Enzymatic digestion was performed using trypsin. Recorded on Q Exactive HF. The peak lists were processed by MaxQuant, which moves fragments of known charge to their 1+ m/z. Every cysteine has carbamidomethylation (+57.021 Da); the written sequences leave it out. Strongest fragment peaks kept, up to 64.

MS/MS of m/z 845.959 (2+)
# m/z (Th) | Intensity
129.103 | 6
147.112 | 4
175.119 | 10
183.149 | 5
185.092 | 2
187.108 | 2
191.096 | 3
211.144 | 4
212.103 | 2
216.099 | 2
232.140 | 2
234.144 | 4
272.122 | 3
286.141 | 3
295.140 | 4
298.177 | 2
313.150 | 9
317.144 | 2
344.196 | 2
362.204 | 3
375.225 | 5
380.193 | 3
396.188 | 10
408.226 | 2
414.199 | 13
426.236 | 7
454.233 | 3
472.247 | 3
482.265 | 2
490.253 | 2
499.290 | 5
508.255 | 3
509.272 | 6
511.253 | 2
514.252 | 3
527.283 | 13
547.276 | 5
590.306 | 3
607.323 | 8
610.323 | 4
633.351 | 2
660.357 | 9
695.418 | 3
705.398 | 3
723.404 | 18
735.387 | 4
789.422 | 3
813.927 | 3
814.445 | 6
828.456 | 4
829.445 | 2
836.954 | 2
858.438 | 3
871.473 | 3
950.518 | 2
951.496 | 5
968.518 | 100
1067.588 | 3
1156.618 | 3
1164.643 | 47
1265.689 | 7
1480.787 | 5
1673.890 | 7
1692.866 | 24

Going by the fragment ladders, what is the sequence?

The neutral mass calculated from the precursor m/z 845.959 and charge 2+ is 1689.903 Da.

The y series goes from the C-terminus, and its starting value is water plus a proton (19.018):
y1 147.112: +128.094 = K
y2 234.144: +87.032 = S
y3 362.204: +128.060 = Q
y? 814.445: +452.241 = a gap (residues unknown)
y? 871.473: +57.028 = G
y? 968.518: +97.045 = P
y? 1067.588: +99.070 = V
y? 1164.643: +97.055 = P
y? 1265.689: +101.046 = T
y? 1480.787: +215.098 = a gap that could be N + T, or Q + S
Remaining mass between the last y ion and MH+: 210.12 = a gap that could be L/I + P

Series: b; read from: N-terminus; start: a proton (1.007):
b2 211.144: +210.137 = a gap that could be L/I + P
b3 298.177: +87.033 = S
b4 426.236: +128.059 = Q
b5 527.283: +101.047 = T
b7 723.404: +196.121 = a gap that could be P + V

Putting the steps together: [210.137]SQTPVPG[452.241]QSK. This is not a full sequence.

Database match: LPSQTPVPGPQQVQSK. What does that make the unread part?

The gap of 210.137 is LP, calculated 210.137.
The gap of 452.241 is PQQV, calculated 452.238.
Whole peptide: calculated 1689.905 Da, measured 1689.903.

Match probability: 0.99
Assignments: y1-H2O = 129.103, y1 = 147.112, a2 = 183.149, internal PS = 185.092, b2 = 211.144, internal SQ = 216.099, y2 = 234.144, internal PSQ-H2O = 295.140, b3 = 298.177, internal PSQ = 313.150, internal SQT = 317.144, y3-H2O = 344.196, y3 = 362.204, internal PGPQ = 380.193, b4-H2O = 408.226, internal PSQT = 414.199, b4 = 426.236, a5 = 499.290, internal PGPQQ = 508.255, b5-H2O = 509.272, internal PSQTP = 511.253, b5 = 527.283, internal PGPQQV = 607.323, internal PSQTPV = 610.323, y12++ = 633.351, b7-H2O = 705.398, b7 = 723.404, y15++ = 789.422, y7 = 814.445, precursor-H2O++ = 836.954, y8 = 871.473, y9-H2O = 950.518, y9-NH3 = 951.496, y9 = 968.518, y10 = 1067.588, y11 = 1164.643, y12 = 1265.689, y14 = 1480.787